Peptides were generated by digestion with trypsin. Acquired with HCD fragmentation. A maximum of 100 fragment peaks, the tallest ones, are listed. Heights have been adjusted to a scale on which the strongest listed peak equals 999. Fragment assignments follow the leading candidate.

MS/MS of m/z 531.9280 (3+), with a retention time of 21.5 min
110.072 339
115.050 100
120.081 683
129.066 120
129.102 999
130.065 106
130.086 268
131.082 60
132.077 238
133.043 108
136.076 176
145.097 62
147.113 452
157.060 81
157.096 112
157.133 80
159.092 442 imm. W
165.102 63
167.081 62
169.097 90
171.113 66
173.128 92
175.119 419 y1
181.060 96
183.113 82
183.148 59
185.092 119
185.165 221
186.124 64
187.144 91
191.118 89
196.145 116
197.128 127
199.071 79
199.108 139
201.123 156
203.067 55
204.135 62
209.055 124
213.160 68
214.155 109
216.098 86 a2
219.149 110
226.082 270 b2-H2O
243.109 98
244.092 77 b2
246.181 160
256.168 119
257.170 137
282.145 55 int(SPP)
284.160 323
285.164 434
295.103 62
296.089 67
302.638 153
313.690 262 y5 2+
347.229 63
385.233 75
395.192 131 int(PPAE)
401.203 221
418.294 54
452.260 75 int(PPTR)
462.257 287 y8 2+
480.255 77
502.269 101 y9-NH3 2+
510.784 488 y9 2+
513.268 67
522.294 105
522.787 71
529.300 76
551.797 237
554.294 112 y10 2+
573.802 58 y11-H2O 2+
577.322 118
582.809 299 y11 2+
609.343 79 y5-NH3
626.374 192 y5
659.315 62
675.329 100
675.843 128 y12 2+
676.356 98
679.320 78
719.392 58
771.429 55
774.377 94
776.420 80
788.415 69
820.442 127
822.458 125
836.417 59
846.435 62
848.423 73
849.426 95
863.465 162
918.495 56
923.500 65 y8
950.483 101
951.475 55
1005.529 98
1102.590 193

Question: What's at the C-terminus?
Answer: R (arginine).

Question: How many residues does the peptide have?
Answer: Residues: 14.

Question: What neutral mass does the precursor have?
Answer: 1592.762 Da [(m/z − 1.00728) × 3].

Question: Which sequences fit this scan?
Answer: {"ENWGSPPAEPPTRR": "very strong, 99%"}

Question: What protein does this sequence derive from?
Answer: Coatomer subunit delta (EmuJ_000345100, A0A068XZU5), residues 244 to 257.

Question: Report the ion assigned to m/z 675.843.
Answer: Peak m/z 675.843 -> y12 2+: the last 12 residues (WGSPPAEPPTRR), charge 2+.

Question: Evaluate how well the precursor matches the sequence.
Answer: The calculated m/z equals 531.9305; accordingly, the error equals -4.6 ppm.